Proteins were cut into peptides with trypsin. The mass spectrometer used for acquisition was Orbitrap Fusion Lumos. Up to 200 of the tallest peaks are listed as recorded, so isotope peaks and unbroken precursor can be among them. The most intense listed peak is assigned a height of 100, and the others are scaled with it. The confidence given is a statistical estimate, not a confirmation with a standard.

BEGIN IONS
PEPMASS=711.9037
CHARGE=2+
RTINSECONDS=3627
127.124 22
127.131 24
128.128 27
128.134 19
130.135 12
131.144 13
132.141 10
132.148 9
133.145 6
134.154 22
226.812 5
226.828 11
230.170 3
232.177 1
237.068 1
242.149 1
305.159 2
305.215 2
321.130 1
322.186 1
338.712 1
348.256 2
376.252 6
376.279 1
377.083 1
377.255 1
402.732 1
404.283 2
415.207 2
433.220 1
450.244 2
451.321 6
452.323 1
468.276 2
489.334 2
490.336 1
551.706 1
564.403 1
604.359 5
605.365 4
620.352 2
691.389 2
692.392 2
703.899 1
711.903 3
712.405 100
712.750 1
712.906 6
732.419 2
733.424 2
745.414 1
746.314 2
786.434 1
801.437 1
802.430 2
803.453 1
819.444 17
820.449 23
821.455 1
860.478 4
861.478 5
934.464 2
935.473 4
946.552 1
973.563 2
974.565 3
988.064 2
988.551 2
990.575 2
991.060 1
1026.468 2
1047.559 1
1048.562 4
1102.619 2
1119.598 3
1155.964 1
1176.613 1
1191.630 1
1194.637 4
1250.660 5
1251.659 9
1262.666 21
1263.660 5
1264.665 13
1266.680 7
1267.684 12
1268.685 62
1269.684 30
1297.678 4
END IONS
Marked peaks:
  127.124 tag reporter
  127.131 tag reporter
  128.128 tag reporter
  128.134 tag reporter
  130.135 tag reporter
  131.144 tag reporter
  132.141 tag reporter
  132.148 tag reporter
  133.145 tag reporter
  134.154 tag reporter
  305.159 y2-NH3
  305.215 whole tag
  322.186 y2
  348.256 a1
  376.252 b1
  377.255 b1 isotope
  433.220 y3-NH3
  450.244 y3
  489.334 b2
  490.336 b2 isotope
  604.359 b3
  620.352 y5
  691.389 y6
  711.903 precursor^2+
  732.419 b4
  786.434 b5-NH3
  802.430 y7-NH3
  803.453 b5
  819.444 y7
  860.478 b6
  934.464 y8
  973.563 b7
  1047.559 y9
Candidate: (+304.21)-AIDQAGIQFR, very high
Mods: a TMTpro tag on the N-terminus; Molecular formula: C57[13C]7H104N16[15N]2O18; Observed mass: 1421.793 Da; Residues the ladder does not order: F9-R10